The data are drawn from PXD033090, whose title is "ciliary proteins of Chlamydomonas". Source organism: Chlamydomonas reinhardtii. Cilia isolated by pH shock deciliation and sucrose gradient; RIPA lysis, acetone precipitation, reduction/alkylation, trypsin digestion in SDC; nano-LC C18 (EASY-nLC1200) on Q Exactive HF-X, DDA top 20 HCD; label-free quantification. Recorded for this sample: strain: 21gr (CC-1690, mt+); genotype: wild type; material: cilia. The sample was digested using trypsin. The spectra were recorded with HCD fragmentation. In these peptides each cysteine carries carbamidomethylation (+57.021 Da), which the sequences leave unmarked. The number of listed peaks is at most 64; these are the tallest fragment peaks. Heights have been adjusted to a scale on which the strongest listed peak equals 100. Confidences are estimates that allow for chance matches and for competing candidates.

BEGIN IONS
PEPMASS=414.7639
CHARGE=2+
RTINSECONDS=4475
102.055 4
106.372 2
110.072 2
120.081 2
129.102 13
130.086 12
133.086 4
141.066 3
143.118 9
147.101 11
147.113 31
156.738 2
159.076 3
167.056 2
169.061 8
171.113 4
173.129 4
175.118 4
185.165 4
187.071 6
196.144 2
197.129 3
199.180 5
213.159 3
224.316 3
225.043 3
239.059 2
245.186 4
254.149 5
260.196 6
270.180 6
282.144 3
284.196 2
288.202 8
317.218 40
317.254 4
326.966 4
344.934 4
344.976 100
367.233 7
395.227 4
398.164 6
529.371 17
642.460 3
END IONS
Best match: EGLLVGLK
Estimated confidence: confident, 98%
Modified residues: none | Chemical formula: C38H69N9O11 | Calculated monoisotopic mass: 827.5117 Da | Explained intensity: 42% | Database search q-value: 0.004 | Protein's organism: Chlamydomonas reinhardtii
What each peak is: 317.22 y3 | 147.11 y1 | 529.37 y5 | 129.10 y1-H2O | 130.09 y1-NH3 | 169.06 b2-H2O | 260.20 y2 | 270.18 int. LVG | 187.07 b2 | 102.06 a1 | 395.23 b4-H2O | 159.08 a2 | 282.14 b3-H2O | 642.46 y6 | 284.20 int. GLL